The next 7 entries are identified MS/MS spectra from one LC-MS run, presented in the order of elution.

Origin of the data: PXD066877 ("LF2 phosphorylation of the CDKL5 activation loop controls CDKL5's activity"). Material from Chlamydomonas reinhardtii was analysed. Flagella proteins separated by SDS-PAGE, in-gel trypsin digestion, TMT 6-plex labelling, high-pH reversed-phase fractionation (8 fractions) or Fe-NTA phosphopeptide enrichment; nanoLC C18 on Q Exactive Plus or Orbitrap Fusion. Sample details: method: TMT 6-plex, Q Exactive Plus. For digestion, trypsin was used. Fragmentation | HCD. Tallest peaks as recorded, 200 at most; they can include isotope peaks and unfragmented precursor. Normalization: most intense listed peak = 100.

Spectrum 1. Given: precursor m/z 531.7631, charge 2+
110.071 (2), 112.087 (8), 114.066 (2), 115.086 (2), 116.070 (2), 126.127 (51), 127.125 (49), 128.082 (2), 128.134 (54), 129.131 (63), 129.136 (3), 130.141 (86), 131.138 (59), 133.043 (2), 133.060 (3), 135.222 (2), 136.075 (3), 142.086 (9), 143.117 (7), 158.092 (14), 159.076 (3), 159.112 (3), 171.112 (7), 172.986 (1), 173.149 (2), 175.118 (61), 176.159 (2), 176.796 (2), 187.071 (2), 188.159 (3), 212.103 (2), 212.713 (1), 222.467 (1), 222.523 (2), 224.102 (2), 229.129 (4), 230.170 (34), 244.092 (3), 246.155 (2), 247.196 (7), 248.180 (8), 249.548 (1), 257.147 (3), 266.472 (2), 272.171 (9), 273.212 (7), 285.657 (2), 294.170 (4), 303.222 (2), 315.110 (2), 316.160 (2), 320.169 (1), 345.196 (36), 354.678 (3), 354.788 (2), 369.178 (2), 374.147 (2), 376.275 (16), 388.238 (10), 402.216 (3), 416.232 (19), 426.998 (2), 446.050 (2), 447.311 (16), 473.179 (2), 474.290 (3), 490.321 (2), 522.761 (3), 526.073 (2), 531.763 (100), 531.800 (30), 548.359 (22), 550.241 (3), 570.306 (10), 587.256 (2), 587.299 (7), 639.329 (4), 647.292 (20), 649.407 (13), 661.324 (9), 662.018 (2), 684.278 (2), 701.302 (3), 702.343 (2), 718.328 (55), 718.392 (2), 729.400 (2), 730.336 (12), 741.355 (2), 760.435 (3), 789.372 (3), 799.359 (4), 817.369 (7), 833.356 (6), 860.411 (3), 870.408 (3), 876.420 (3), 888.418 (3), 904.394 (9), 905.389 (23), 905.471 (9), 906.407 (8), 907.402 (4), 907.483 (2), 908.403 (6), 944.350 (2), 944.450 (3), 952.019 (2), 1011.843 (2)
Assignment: [TMT6plex]-DAPGC[Carbamidomethyl]SAR (prob. 0.99)
Interpreted peaks:
mz,ion
175.12,y1
246.16,y2
550.24,y5
647.29,y6
718.33,y7
345.20,b1
416.23,b2
570.31,b4
730.34,b5
817.37,b6
158.09,y1-NH3
229.13,y2-NH3
316.16,y3-NH3
701.30,y7-NH3
799.36,b6-H2O
388.24,a2
702.34,a5
789.37,a6
522.76,p-H2O²⁺
531.76,p²⁺
159.08,internal SA
315.11,internal PGC[Carbamidomethyl]
473.18,internal PGC[Carbamidomethyl]SA
112.09,immonium R-NH3
133.04,immonium C(cam)
230.17,intact tag
126.13,reporter
127.13,reporter
128.13,reporter
129.13,reporter
129.14,reporter
130.14,reporter
131.14,reporter

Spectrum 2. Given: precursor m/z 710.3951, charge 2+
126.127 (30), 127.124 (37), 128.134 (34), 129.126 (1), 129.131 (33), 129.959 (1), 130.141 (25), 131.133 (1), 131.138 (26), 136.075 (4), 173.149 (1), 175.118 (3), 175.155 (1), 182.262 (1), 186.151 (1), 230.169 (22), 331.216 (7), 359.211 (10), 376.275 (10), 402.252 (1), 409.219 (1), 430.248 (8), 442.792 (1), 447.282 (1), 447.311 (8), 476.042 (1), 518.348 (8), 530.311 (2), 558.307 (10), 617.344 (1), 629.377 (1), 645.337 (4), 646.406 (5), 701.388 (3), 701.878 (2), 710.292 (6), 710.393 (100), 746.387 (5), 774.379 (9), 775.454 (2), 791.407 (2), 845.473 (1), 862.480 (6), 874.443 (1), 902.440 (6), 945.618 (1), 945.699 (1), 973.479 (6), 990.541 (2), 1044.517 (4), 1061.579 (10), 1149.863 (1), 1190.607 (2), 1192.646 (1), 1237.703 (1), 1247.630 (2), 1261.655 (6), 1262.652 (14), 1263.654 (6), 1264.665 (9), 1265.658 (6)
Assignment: [TMT6plex]-EAQSEQAAK[TMT6plex] (prob. 0.99)
Interpreted peaks:
mz,ion
376.28,y1
447.31,y2
518.35,y3
646.41,y4
775.45,y5
862.48,y6
990.54,y7
1061.58,y8
359.21,b1
430.25,b2
558.31,b3
645.34,b4
774.38,b5
902.44,b6
973.48,b7
1044.52,b8
629.38,y4-NH3
331.22,a1
402.25,a2
530.31,a3
617.34,a4
746.39,a5
874.44,a6
701.39,p-H2O²⁺
701.88,p-NH3²⁺
710.39,p²⁺
230.17,intact tag
126.13,reporter
127.12,reporter
128.13,reporter
129.13,reporter
129.13,reporter
130.14,reporter
131.13,reporter
131.14,reporter

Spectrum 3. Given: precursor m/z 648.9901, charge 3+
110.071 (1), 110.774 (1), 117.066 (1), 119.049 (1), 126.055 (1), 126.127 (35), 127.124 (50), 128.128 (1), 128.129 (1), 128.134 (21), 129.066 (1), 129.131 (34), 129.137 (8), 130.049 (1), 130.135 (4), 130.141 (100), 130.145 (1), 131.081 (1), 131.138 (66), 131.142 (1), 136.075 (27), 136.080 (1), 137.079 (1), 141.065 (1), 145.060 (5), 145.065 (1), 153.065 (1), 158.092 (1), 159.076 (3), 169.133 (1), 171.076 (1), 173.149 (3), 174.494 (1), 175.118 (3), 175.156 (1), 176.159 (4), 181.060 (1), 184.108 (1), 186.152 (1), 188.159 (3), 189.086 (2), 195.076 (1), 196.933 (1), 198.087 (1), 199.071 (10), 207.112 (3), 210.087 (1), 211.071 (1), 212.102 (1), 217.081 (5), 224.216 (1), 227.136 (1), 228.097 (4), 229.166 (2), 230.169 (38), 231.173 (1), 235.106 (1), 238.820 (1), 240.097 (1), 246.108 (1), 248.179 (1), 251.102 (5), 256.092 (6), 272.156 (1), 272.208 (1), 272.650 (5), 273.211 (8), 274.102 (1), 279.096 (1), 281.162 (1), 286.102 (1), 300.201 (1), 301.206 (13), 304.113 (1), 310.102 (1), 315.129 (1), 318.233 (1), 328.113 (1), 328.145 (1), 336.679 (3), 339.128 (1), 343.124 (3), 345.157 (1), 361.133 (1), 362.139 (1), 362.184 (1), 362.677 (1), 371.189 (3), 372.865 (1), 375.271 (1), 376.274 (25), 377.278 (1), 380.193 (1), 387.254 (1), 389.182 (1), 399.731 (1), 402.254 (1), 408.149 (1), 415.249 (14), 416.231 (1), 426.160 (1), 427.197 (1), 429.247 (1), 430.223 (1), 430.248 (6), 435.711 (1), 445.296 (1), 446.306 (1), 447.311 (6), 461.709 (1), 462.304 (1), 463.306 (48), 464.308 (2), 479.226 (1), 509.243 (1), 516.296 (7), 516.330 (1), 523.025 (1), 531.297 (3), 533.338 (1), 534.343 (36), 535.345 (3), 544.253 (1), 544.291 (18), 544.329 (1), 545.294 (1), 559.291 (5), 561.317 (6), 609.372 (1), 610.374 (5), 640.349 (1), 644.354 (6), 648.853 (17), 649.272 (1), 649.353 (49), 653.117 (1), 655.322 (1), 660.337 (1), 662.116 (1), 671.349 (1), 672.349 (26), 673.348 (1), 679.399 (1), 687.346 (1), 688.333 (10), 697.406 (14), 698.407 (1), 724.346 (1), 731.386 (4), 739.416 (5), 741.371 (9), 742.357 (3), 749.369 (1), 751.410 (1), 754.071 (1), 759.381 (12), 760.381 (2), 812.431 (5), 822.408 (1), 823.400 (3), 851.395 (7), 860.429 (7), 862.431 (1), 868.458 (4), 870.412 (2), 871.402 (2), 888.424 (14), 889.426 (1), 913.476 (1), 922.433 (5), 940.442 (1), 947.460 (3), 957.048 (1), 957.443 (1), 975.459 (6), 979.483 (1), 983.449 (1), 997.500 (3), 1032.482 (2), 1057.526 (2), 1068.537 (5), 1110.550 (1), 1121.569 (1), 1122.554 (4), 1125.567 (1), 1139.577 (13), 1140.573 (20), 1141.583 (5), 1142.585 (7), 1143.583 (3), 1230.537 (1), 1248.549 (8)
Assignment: [TMT6plex]-ANEQSESGTDYASK[TMT6plex] (prob. 0.99)
Interpreted peaks:
mz,ion
376.27,y1
463.31,y2
534.34,y3
697.41,y4
812.43,y5
913.48,y6
1057.53,y8
301.21,b1
415.25,b2
544.29,b3
672.35,b4
759.38,b5
888.42,b6
975.46,b7
1032.48,b8
1248.55,b10
445.30,y2-H2O
516.33,y3-H2O
679.40,y4-H2O
655.32,b4-NH3
741.37,b5-H2O
742.36,b5-NH3
870.41,b6-H2O
871.40,b6-NH3
957.44,b7-H2O
1230.54,b10-H2O
273.21,a1
387.25,a2
516.30,a3
644.35,a4
731.39,a5
860.43,a6
947.46,a7
117.07,internal SG-CO
131.08,internal GT-CO
141.07,internal GT-H2O
145.06,internal SG
159.08,internal GT
189.09,internal SE-CO
199.07,internal SE-H2O
207.11,internal YA-CO
217.08,internal SE
228.10,internal SGT-H2O
235.11,internal YA
246.11,internal SGT
251.10,internal DY-CO
256.09,internal ESG-H2O
274.10,internal ESG
279.10,internal DY
286.10,internal SES-H2O
304.11,internal SES
361.13,internal SESG
136.08,immonium Y
230.17,intact tag
126.13,reporter
127.12,reporter
128.13,reporter
128.13,reporter
128.13,reporter
129.13,reporter
129.14,reporter
130.14,reporter
130.14,reporter
130.15,reporter
131.14,reporter
131.14,reporter
137.08,immonium Y+i
231.17,intact tag+i
362.14,internal SESG+i
377.28,y1+i
464.31,y2+i
535.35,y3+i
545.29,b3+i
673.35,b4+i
698.41,y4+i
760.38,b5+i
889.43,b6+i

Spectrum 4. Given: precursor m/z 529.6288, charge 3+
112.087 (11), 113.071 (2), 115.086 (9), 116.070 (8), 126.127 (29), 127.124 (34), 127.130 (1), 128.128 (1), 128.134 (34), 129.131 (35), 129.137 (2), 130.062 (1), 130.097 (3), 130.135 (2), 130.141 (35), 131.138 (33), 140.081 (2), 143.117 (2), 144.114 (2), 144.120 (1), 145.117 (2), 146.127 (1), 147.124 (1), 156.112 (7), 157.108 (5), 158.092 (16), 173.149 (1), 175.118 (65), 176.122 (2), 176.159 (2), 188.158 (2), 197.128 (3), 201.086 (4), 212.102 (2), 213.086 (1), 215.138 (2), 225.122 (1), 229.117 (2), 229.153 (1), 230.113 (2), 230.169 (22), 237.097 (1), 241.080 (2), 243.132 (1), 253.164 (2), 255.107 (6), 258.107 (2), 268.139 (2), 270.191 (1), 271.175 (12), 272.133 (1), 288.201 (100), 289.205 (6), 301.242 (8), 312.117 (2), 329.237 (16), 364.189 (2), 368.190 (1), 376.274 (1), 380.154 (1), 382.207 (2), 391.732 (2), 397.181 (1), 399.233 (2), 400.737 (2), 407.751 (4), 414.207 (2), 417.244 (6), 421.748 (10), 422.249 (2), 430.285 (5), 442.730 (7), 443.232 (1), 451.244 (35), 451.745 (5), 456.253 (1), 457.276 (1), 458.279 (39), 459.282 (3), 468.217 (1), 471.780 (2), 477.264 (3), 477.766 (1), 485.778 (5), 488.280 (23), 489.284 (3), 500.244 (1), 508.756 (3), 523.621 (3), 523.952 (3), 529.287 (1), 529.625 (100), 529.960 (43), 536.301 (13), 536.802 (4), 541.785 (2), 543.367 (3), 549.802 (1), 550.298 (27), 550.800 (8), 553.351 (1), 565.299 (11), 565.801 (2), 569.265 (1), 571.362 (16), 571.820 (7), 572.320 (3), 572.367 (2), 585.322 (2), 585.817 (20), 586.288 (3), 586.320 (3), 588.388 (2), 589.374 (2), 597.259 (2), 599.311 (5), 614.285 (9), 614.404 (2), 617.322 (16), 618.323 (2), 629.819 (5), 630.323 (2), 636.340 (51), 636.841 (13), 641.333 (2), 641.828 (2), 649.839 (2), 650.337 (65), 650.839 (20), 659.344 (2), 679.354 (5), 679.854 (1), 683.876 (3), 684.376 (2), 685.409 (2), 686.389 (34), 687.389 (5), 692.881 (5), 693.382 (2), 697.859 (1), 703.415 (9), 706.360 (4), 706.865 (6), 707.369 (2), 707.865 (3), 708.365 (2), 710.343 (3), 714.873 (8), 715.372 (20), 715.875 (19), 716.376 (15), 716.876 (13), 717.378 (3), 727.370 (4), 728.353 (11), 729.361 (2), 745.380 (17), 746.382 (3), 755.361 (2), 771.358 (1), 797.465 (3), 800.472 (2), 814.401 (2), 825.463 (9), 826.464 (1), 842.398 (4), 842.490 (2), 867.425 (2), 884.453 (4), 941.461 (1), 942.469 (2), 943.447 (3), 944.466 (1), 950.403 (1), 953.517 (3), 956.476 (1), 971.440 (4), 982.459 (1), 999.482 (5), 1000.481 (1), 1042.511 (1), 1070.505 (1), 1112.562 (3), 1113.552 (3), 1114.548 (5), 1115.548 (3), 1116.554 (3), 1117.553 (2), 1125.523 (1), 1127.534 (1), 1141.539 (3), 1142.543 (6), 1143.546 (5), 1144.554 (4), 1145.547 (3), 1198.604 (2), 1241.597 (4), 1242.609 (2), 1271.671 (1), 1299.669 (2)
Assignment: [TMT6plex]-VELDRQEAEIR (prob. 0.99)
Interpreted peaks:
mz,ion
175.12,y1
288.20,y2
417.24,y3
488.28,y4
617.32,y5
745.38,y6
451.24,y7²⁺
508.76,y8²⁺
565.30,y9²⁺
629.82,y10²⁺
329.24,b1
458.28,b2
571.36,b3
686.39,b4
842.49,b5
421.75,b5²⁺
485.78,b6²⁺
550.30,b7²⁺
585.82,b8²⁺
1299.67,b9
650.34,b9²⁺
157.11,y1-H2O
158.09,y1-NH3
270.19,y2-H2O
271.18,y2-NH3
399.23,y3-H2O
599.31,y5-H2O
727.37,y6-H2O
728.35,y6-NH3
364.19,y6-H2O²⁺
884.45,y7-NH3
442.73,y7-NH3²⁺
999.48,y8-NH3
500.24,y8-NH3²⁺
1112.56,y9-NH3
1241.60,y10-NH3
553.35,b3-H2O
825.46,b5-NH3
953.52,b6-NH3
477.26,b6-NH3²⁺
541.79,b7-NH3²⁺
641.33,b9-H2O²⁺
301.24,a1
430.29,a2
543.37,a3
1271.67,a9
523.62,p-H2O³⁺
529.63,p³⁺
201.09,internal EA
215.14,internal EL-CO
225.12,internal EL-H2O
229.12,internal LD
230.11,internal QE-CO
243.13,internal EL
258.11,internal QE
272.13,internal DR
414.21,internal RQE
112.09,immonium R-NH3
230.17,intact tag
126.13,reporter
127.12,reporter
127.13,reporter
128.13,reporter
128.13,reporter
129.13,reporter
129.14,reporter
130.14,reporter
130.14,reporter
131.14,reporter
176.12,y1+i
289.21,y2+i
422.25,b5²⁺+i
443.23,y7-NH3²⁺+i
451.75,y7²⁺+i
459.28,b2+i
477.77,b6-NH3²⁺+i
489.28,y4+i
523.95,p-H2O³⁺+i
529.96,p³⁺+i
550.80,b7²⁺+i
565.80,y9²⁺+i
572.37,b3+i
586.32,b8²⁺+i
618.32,y5+i
630.32,y10²⁺+i
650.84,b9²⁺+i
687.39,b4+i
729.36,y6-NH3+i
746.38,y6+i
826.46,b5-NH3+i
1000.48,y8-NH3+i
1242.61,y10-NH3+i

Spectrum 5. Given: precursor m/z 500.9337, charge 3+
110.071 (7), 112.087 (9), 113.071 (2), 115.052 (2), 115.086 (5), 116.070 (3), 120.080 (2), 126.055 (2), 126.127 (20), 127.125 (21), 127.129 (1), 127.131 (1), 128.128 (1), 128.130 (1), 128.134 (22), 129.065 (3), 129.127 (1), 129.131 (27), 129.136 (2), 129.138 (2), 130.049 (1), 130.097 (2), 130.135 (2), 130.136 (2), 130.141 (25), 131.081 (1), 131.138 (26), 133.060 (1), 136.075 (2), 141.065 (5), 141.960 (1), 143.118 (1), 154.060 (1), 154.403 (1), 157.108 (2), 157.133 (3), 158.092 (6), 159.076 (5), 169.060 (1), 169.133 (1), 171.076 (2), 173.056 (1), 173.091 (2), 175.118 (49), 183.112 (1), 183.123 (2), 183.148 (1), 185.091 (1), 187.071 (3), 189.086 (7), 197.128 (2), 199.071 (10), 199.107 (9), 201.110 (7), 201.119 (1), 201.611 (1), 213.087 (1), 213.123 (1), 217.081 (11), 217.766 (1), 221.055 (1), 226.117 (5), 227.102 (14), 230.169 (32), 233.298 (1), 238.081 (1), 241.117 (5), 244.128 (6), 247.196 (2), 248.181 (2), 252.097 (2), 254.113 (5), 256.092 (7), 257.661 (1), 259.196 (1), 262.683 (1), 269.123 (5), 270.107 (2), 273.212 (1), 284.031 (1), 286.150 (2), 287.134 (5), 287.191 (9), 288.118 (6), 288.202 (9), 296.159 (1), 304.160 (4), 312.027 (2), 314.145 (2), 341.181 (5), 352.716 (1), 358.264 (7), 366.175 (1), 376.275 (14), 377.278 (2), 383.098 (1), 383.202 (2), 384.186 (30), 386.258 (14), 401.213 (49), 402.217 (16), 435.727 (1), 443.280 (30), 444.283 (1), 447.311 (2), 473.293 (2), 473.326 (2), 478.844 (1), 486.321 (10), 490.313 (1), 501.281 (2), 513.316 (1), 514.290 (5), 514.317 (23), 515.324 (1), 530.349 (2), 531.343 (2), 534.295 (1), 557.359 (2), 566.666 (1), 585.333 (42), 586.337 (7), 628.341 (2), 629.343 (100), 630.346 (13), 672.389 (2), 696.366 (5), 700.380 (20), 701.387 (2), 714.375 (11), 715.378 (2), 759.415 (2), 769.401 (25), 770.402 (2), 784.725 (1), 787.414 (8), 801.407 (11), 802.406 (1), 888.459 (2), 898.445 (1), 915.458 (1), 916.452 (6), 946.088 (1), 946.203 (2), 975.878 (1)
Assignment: [TMT6plex]-GVGADASEALPER (prob. 0.99)
Interpreted peaks:
mz,ion
175.12,y1
304.16,y2
401.21,y3
201.11,y3²⁺
585.33,y5
714.38,y6
801.41,y7
287.19,b1
386.26,b2
443.28,b3
514.32,b4
629.34,b5
700.38,b6
787.41,b7
916.45,b8
157.11,y1-H2O
158.09,y1-NH3
286.15,y2-H2O
287.13,y2-NH3
383.20,y3-H2O
384.19,y3-NH3
696.37,y6-H2O
769.40,b7-H2O
898.45,b8-H2O
259.20,a1
358.26,a2
486.32,a4
672.39,a6
759.42,a7
888.46,a8
129.07,internal GA
131.08,internal AS-CO
141.07,internal AS-H2O
159.08,internal AS
187.07,internal AD
189.09,internal SE-CO
199.07,internal SE-H2O
199.11,internal PE-CO
217.08,internal SE
227.10,internal PE
270.11,internal ASE-H2O
288.12,internal ASE
112.09,immonium R-NH3
230.17,intact tag
126.13,reporter
127.13,reporter
127.13,reporter
127.13,reporter
128.13,reporter
128.13,reporter
128.13,reporter
129.13,reporter
129.13,reporter
129.14,reporter
129.14,reporter
130.14,reporter
130.14,reporter
130.14,reporter
131.14,reporter
201.61,y3²⁺+i
402.22,y3+i
444.28,b3+i
515.32,b4+i
586.34,y5+i
630.35,b5+i
701.39,b6+i
715.38,y6+i
770.40,b7-H2O+i
802.41,y7+i

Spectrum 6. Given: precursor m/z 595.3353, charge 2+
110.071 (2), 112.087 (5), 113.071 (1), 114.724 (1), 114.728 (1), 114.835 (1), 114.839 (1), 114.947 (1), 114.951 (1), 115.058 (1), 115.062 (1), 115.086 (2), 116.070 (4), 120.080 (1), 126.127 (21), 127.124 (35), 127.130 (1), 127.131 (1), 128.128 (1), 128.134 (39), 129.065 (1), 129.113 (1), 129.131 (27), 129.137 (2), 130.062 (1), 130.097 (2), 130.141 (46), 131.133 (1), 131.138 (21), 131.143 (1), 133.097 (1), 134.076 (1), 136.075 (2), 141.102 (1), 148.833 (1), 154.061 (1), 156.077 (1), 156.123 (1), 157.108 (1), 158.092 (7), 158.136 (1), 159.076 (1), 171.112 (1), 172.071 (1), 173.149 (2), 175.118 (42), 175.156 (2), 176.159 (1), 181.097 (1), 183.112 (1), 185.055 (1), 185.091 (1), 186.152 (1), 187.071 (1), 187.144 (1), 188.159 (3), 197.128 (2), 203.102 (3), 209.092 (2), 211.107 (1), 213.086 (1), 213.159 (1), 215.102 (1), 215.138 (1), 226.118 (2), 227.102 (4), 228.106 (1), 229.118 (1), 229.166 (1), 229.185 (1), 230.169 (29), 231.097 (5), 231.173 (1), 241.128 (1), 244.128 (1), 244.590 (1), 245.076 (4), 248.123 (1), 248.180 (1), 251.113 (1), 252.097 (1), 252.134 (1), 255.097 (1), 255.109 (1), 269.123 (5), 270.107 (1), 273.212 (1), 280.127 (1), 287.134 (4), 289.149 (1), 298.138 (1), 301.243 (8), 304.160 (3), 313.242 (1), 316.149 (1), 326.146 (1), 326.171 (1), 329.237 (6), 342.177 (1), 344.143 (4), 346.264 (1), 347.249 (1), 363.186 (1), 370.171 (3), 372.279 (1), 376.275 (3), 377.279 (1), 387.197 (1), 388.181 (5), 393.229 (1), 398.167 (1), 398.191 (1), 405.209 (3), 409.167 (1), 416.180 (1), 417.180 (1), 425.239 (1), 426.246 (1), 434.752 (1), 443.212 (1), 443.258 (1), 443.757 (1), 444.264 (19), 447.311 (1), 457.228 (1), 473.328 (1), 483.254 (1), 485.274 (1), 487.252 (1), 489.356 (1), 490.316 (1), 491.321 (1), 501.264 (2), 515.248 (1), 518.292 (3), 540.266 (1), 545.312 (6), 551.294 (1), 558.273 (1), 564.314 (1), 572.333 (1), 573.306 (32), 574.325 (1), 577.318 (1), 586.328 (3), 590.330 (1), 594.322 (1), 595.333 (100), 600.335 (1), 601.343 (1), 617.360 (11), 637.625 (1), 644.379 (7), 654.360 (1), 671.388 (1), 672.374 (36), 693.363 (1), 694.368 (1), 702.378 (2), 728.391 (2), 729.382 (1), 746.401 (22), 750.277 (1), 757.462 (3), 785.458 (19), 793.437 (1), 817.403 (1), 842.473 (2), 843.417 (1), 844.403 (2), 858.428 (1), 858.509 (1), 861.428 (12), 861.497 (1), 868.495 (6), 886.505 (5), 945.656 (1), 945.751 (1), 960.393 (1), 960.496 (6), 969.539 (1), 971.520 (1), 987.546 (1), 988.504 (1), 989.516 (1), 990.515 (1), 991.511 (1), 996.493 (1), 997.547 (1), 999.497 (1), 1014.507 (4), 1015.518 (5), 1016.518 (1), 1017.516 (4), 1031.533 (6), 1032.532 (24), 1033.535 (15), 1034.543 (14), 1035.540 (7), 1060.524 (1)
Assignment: [TMT6plex]-VDEVLTER (prob. 0.99)
Interpreted peaks:
mz,ion
175.12,y1
304.16,y2
405.21,y3
518.29,y4
617.36,y5
746.40,y6
861.43,y7
329.24,b1
444.26,b2
573.31,b3
672.37,b4
785.46,b5
886.51,b6
157.11,y1-H2O
158.09,y1-NH3
287.13,y2-NH3
387.20,y3-H2O
388.18,y3-NH3
501.26,y4-NH3
600.34,y5-NH3
728.39,y6-H2O
729.38,y6-NH3
843.42,y7-H2O
844.40,y7-NH3
654.36,b4-H2O
868.50,b6-H2O
301.24,a1
545.31,a3
644.38,a4
757.46,a5
858.51,a6
586.33,p-H2O²⁺
595.33,p²⁺
187.14,internal LT-CO
197.13,internal LT-H2O
203.10,internal TE-CO
211.11,internal EV-H2O
213.09,internal TE-H2O
213.16,internal VL
215.14,internal LT
229.12,internal EV
231.10,internal TE
245.08,internal DE
344.14,internal DEV
457.23,internal DEVL
112.09,immonium R-NH3
129.11,immonium R
230.17,intact tag
126.13,reporter
127.12,reporter
127.13,reporter
127.13,reporter
128.13,reporter
128.13,reporter
129.13,reporter
129.14,reporter
130.14,reporter
131.13,reporter
131.14,reporter
131.14,reporter
231.17,intact tag+i
601.34,y5-NH3+i

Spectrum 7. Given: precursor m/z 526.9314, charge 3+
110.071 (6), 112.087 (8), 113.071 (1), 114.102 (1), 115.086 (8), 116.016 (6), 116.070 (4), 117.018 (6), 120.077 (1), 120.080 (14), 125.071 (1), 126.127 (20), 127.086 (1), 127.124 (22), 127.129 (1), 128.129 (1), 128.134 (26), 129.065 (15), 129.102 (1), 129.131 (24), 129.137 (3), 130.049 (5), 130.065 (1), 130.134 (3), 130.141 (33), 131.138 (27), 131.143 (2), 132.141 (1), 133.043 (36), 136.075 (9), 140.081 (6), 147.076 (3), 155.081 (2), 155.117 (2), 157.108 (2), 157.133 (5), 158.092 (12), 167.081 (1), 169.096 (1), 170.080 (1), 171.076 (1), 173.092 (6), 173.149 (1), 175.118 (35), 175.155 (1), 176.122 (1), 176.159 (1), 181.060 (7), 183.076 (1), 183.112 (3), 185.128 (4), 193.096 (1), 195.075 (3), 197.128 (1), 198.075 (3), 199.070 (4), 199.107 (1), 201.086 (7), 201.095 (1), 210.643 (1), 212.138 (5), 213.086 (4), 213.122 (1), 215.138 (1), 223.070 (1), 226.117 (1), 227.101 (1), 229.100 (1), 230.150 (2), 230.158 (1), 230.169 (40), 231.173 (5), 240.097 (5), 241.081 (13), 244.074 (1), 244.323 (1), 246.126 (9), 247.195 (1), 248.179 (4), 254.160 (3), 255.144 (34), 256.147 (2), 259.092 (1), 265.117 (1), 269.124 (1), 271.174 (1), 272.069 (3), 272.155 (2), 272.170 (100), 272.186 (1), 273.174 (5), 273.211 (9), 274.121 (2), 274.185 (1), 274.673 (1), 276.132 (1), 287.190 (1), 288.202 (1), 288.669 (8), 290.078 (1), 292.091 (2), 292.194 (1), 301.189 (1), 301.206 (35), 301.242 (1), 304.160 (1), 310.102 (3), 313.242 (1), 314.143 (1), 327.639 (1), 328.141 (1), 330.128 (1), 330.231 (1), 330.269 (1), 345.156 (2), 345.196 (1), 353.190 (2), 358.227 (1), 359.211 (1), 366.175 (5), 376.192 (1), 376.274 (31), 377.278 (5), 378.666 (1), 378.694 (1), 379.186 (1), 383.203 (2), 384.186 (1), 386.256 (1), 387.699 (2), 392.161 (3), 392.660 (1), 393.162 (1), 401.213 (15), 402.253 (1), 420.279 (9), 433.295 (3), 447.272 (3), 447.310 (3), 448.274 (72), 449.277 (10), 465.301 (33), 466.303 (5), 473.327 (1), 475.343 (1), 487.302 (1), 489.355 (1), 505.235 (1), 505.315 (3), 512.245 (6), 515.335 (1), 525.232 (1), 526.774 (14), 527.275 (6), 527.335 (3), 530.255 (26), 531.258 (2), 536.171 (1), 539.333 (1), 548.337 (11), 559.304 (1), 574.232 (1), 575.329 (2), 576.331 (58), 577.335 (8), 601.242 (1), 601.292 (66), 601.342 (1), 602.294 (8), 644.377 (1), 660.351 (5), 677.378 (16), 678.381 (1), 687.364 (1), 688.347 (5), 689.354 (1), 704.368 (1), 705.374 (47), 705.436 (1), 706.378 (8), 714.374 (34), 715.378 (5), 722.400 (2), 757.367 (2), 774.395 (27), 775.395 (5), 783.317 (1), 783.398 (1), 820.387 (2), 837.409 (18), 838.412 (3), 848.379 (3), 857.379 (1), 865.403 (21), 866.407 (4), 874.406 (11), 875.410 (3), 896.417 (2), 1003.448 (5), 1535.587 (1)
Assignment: [TMT6plex]-AFQEC[Carbamidomethyl]LAEEPR (prob. 0.99)
Interpreted peaks:
mz,ion
175.12,y1
272.17,y2
401.21,y3
530.26,y4
601.29,y5
714.37,y6
874.41,y7
1003.45,y8
301.21,b1
448.27,b2
576.33,b3
705.37,b4
865.40,b5
157.11,y1-H2O
158.09,y1-NH3
254.16,y2-H2O
255.14,y2-NH3
383.20,y3-H2O
384.19,y3-NH3
512.25,y4-H2O
857.38,y7-NH3
559.30,b3-NH3
687.36,b4-H2O
688.35,b4-NH3
848.38,b5-NH3
273.21,a1
420.28,a2
548.34,a3
677.38,a4
837.41,a5
157.13,internal LA-CO
173.09,internal AE-CO
183.08,internal AE-H2O
185.13,internal LA
199.11,internal EP-CO
201.09,internal AE
227.10,internal EP
241.08,internal EE-H2O
246.13,internal C[Carbamidomethyl]L-CO
259.09,internal EE
272.07,internal EC[Carbamidomethyl]-H2O
274.12,internal C[Carbamidomethyl]L
276.13,internal FQ
290.08,internal EC[Carbamidomethyl]
330.13,internal AEE
345.16,internal C[Carbamidomethyl]LA
112.09,immonium R-NH3
120.08,immonium F
133.04,immonium C(cam)
230.17,intact tag
126.13,reporter
127.12,reporter
127.13,reporter
128.13,reporter
128.13,reporter
129.13,reporter
129.14,reporter
130.13,reporter
130.14,reporter
131.14,reporter
131.14,reporter
132.14,reporter+i
176.12,y1+i
231.17,intact tag+i
256.15,y2-NH3+i
273.17,y2+i
449.28,b2+i
531.26,y4+i
577.34,b3+i
602.29,y5+i
678.38,a4+i
689.35,b4-NH3+i
706.38,b4+i
715.38,y6+i
838.41,a5+i
866.41,b5+i
875.41,y7+i